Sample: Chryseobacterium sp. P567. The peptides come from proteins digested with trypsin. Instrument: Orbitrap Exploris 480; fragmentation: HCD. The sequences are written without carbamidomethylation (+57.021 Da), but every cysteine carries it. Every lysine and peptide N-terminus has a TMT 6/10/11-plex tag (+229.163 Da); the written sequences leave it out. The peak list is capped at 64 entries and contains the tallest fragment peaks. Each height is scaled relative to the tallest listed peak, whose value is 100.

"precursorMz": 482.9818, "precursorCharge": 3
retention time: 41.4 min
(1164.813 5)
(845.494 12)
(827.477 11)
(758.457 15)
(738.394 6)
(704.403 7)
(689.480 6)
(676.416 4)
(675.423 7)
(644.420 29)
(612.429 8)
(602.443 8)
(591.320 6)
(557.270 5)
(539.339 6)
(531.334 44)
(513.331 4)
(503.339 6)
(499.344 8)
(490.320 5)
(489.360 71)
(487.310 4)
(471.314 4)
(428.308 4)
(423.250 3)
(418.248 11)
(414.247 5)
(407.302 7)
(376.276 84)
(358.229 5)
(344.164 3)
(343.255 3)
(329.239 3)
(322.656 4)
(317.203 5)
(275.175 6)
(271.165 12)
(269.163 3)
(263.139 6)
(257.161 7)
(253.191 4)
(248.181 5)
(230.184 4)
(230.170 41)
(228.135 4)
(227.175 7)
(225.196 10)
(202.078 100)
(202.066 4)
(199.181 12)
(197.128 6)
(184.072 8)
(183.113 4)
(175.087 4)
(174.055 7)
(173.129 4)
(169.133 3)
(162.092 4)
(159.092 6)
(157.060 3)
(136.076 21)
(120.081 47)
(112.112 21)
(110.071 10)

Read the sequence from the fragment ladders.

Neutral precursor mass: 1445.924 Da, from m/z 482.9818 at charge 3+.

Beginning at water plus a proton (19.018), read the y ions from the C-terminus:
y1 376.276: +357.258 = K(+229.16)
y2 489.360: +113.084 = L/I
y3 602.443: +113.083 = L/I
y4 689.480: +87.037 = S
Going from the last y ion to the whole peptide (MH+): 757.45 = a gap (residues unknown)

Beginning at a proton (1.007), read the b ions from the N-terminus:
b1 317.203: +316.196 = S with the terminal +229.16
b2 418.248: +101.045 = T
b3 531.334: +113.086 = L/I
b4 644.420: +113.086 = L/I
b5 758.457: +114.037 = N
b6 845.494: +87.037 = S
The last b ion falls 583.43 short of MH+ minus water, which corresponds to a gap (residues unknown)

Peptide matched to the spectrum: STLLNSLLK, computed mass 1445.922 Da. The steps do not tell L from I, so the letters chosen there are not shown by the ladders.

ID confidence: very strong, 99%
Peak identities: cleaved tag at 230.170; b1 at 317.203; y1 at 376.276; b2 at 418.248; y2 at 489.360; a3 at 503.339; b3 at 531.334; y3 at 602.443; b4 at 644.420; y4 at 689.480; b5 at 758.457; b6-H2O at 827.477; b6 at 845.494